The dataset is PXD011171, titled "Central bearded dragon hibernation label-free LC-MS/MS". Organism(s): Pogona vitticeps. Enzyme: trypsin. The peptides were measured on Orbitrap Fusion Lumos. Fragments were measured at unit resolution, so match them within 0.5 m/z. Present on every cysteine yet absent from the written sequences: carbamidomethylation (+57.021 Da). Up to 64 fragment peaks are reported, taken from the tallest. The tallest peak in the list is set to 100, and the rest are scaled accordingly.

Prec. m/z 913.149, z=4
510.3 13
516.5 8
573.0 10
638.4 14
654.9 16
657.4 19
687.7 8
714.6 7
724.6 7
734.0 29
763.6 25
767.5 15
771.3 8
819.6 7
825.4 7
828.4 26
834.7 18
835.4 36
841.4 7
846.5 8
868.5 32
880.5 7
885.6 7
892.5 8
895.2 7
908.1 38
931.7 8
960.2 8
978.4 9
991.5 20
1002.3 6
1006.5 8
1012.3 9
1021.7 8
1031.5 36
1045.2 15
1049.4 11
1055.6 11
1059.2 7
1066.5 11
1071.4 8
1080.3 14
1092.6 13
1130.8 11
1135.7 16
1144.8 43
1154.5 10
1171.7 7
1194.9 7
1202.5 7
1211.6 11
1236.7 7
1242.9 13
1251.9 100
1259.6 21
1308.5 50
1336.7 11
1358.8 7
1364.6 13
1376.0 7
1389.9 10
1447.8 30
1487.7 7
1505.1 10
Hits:
* SGTVICSCLPGYTGPRCDECAPGYYGNPWQAR (0.90)
Modifications: only the fixed ones | Calculated monoisotopic mass: 3648.5643 Da | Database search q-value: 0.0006 | From protein: Laminin subunit beta-2 (LAMB2, A0A6J0TR89) | Position in protein: 929-960 | Species: Pogona vitticeps | Measured neutral mass: 3648.567 Da | Order not shown by the fragments: S1-L9, P10-G11, Y12-C17, D18-A21, P28-R32
Labelled peaks: [(657.4, "y5"), (771.3, "y6"), (828.4, "y7"), (991.5, "y8"), (1154.5, "y9"), (1211.6, "y10"), (1308.5, "y11"), (654.9, "y11(2+)"), (892.5, "y15(2+)"), (1259.6, "y21(2+)"), (1336.7, "y23(2+)"), (978.4, "b9"), (1171.7, "b21(2+)")]